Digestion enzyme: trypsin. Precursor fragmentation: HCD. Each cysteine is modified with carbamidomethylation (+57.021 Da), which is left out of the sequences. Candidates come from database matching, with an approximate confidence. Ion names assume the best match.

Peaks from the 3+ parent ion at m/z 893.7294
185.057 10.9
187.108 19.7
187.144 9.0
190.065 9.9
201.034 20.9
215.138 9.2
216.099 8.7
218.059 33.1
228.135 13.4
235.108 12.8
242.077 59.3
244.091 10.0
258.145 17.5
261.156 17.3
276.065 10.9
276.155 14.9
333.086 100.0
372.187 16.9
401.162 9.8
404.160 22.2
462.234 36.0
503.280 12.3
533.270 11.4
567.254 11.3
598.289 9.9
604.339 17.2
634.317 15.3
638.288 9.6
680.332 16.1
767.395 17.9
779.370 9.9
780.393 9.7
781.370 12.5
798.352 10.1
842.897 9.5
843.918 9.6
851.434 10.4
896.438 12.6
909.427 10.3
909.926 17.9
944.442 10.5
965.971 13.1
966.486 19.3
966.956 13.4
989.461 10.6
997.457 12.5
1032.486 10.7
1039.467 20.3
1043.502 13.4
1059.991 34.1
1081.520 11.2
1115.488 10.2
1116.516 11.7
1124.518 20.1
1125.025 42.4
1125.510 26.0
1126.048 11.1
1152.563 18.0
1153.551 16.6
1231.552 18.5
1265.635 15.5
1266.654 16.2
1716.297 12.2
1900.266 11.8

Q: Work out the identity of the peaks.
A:
190.065: a2
218.059: b2
258.145: y2-H2O
276.155: y2
333.086: b3
462.234: y3
533.270: y4
634.317: y5
779.370: y13-NH3++
842.897: y14-H2O++
909.427: y15++
909.926: y15++ M+1
965.971: y16++
1039.467: y8
1059.991: y18++
1115.488: y19-H2O++
1124.518: y19++
1125.025: y19++ M+1
1152.563: y9
1231.552: y21++
1265.635: y10

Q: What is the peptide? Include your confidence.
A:
1. GCDVEGMLDQDGHLLEEFTAWEK | 0.99

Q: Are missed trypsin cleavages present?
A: The peptide contains none.